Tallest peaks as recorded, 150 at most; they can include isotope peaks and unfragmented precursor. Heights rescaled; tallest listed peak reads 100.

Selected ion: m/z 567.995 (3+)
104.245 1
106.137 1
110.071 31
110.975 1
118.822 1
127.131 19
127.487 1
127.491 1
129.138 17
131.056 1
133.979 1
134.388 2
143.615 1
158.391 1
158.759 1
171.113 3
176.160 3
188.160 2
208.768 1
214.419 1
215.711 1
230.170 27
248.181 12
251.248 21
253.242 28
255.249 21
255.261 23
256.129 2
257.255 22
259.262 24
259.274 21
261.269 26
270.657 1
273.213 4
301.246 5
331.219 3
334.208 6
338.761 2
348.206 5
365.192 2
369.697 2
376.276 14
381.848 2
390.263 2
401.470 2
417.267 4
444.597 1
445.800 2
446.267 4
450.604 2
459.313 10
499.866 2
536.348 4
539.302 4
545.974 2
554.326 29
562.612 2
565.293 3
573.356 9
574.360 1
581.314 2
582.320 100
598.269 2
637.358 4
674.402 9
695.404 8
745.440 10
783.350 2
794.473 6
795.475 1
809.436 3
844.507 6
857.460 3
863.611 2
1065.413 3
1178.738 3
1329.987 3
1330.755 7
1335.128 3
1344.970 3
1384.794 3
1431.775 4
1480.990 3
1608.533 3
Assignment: (tmt)-TNHLVVATNM(ox)K(tmt)
Confidence: 0.90
Also possible: nothing close
Chemical formula: C68[13C]8H130N18[15N]2O21S
Share of listed intensity explained: 50%
Bond coverage: 7 of 10
Order not shown by the fragments: N2-H3, A7-T8, N9-M10
Interpreted peaks: 110.07 is immonium H, 127.13 is reporter, 129.14 is reporter, 230.17 is whole tag, 331.22 is b1, 348.21 is b4++, 365.19 is internal-NHL, 376.28 is y1, 417.27 is a2, 459.31 is y2-CH4SO, 554.33 is a3, 565.29 is b3-NH3, 573.36 is y3-CH4SO, 574.36 is y3-CH4SO isotope, 582.32 is b3, 637.36 is y3, 674.40 is y4-CH4SO, 695.40 is b4, 745.44 is y5-CH4SO, 794.47 is b5, 795.48 is b5 isotope, 809.44 is y5, 844.51 is y6-CH4SO

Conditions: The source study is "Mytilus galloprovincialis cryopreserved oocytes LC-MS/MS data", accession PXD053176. The sample is from Mytilus galloprovincialis. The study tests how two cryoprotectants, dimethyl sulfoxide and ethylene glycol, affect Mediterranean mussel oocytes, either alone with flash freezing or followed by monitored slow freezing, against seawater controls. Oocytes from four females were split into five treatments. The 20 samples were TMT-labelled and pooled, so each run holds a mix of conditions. Sample details: material: oocytes; multiplexed conditions: seawater control, DMSO 1.5 M, ethylene glycol 1.5 M, each cryoprotectant with flash freezing or monitored slow freezing; fraction: 7. The proteins underwent trypsin digestion. Note that the instrument was LTQ Orbitrap Elite.